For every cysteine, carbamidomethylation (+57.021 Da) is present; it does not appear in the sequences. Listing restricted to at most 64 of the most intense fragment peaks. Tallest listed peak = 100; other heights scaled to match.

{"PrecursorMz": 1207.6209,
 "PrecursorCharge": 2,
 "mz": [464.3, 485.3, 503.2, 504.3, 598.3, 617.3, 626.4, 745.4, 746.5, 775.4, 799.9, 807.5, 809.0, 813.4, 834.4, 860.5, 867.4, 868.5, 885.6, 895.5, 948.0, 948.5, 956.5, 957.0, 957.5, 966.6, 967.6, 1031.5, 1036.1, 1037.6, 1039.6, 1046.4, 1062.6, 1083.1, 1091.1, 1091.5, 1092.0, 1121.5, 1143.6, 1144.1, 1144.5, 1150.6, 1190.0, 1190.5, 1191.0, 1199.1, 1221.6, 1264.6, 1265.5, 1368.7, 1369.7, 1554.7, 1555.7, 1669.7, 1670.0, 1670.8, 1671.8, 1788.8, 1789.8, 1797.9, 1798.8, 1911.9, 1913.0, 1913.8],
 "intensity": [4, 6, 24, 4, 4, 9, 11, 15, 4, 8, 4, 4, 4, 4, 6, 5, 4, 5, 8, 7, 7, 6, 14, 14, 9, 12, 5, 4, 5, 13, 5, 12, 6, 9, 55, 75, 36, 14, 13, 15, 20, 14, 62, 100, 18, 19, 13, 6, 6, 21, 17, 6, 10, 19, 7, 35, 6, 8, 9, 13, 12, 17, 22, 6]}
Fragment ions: y5+ = 503.2; y6+ +N = 617.3; y7+ +K = 745.4; y8+ +D = 860.5; y10+ +GE = 1046.4; y12+ +AF = 1264.6; y18+ = 1788.8; b5+ = 626.4; b8+ +PTA = 895.5; b9+ +A = 966.6; b10+ +A = 1037.6; b11+ +L = 1150.6; b12+ +A = 1221.6; b13+ +F = 1368.7; b15+ +GE = 1554.7; b16+ +D = 1669.7; b17+ +K = 1797.9; b18+ +N = 1911.9; b18++ = 956.5; b21++ +PGD = 1091.5; y5-H2O+ = 485.3; b7-NH3+ = 807.5; b9-H2O+ = 948.5; a5+ = 598.3; a8+ = 867.4; y5+ isotope = 504.3; y7+ isotope = 746.5; b9+ isotope = 967.6; b13+ isotope = 1369.7; y18+ isotope = 1789.8; b17+ isotope = 1798.8; b18+ isotope = 1913.0
Proposed peptides:
1) RIINEPTAAALAFGEDKNPGDSK (prob. 0.99)
Bonds covered: 12 of 22
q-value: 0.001
From protein: Chaperone protein DnaK (dnaK, A0A1E7YMD0)
Protein positions: 167-189
Measured neutral mass: 2413.227 Da
Residues whose order the peaks leave open: R1-E5, P6-A8, G14-E15, P19-D21, S22-K23

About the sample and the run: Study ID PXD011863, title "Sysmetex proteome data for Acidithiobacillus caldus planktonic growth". Sample origin: Acidithiobacillus caldus. Experimental condition: material: planktonic cells. The peptides result from digestion with trypsin. These spectra were measured on LTQ Orbitrap Elite. MS2 resolution: low (0.5 m/z tolerance).